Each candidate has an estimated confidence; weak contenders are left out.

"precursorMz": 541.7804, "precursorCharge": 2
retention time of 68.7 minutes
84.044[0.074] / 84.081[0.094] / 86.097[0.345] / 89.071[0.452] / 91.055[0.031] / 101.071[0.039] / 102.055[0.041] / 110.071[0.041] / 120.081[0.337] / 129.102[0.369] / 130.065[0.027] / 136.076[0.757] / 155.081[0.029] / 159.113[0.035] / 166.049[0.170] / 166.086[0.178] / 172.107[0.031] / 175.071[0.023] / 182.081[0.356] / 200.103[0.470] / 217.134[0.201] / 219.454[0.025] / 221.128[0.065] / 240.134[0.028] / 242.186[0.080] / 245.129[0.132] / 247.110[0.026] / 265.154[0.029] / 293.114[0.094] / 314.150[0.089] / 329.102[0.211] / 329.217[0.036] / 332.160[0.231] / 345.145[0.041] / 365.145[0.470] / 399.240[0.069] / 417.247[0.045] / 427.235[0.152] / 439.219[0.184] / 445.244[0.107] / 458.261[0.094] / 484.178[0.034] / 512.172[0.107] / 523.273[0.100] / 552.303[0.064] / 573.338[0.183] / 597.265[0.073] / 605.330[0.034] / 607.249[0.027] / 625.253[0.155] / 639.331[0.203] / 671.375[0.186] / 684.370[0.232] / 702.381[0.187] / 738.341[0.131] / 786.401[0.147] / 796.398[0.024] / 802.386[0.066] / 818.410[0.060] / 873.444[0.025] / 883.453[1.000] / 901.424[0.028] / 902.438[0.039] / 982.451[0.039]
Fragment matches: 84.044 imm(E-H2O), 84.081 imm(K-NH3), 86.097 imm(L/I), 101.071 imm(Q), 102.055 imm(E), 120.081 imm(F), 136.076 imm(Y), 172.107 a_2, 182.081 y_1, 200.103 b_2, 217.134 internal PF-CO, 242.186 internal LK, 245.129 internal PF, 293.114 y_2-H2O, 314.150 internal PFS-H2O, 329.217 internal SLK, 332.160 internal PFS, 439.219 y_3, 445.244 internal PFSL, 458.261 internal SLKE, 552.303 y_4, 573.338 internal PFSLK, 639.331 y_5, 702.381 internal PFSLKE, 786.401 y_6, 883.453 y_7
Likeliest peptide: AQPFSLKEY
Est. probability: 99%
Elemental formula: C51H75N11O15
Monoisotopic mass: 1081.5444 Da
Protein match: Glycerol-3-phosphate acyltransferase 1, mitochondrial (GPAM, Q9HCL2)
Taxon: Homo sapiens
Measured neutral mass: 1081.546 Da

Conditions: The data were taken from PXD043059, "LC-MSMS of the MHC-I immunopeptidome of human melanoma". Sample: Homo sapiens. Recorded for this sample: extract: MHC class I immunoprecipitated peptides. Digestion: none; peptides measured without protease treatment. MS instrument: orbitrap.